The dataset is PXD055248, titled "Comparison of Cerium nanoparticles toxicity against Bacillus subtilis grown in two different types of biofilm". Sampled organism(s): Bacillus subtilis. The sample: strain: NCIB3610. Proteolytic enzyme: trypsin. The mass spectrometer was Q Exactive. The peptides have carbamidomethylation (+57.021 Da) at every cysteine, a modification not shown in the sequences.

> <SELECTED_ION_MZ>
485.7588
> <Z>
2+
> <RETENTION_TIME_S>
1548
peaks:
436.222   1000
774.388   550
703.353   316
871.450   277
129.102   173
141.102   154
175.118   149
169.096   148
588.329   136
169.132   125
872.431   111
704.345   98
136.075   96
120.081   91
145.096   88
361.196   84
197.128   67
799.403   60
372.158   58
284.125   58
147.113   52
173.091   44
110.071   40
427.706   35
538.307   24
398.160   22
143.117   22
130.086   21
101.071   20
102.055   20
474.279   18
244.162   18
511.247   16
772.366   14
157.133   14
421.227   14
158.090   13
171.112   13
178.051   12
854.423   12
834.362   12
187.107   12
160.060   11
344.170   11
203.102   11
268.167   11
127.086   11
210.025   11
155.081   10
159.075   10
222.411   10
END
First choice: VPADNIWR (0.99)
Mods: none | Formula: C44H67N13O12 | Theoretical neutral mass: 969.5032 Da | Bond coverage: 7 of 7 | Protein match: L-threonine 3-dehydrogenase (tdh, O31776) | Position in protein: 132-139 | Taxon: Bacillus subtilis | Neutral mass: 969.503 Da
Annotation: 141.102 int(PA-CO), 158.090 y1-NH3, 169.096 int(PA), 169.132 a2, 175.118 y1, 197.128 b2, 268.167 b3, 284.125 int(PAD), 344.170 y2-NH3, 361.196 y2, 427.706 y7-NH3++, 436.222 y7++, 474.279 y3, 511.247 int(PADNI), 588.329 y4, 703.353 y5, 774.388 y6, 854.423 y7-NH3, 871.450 y7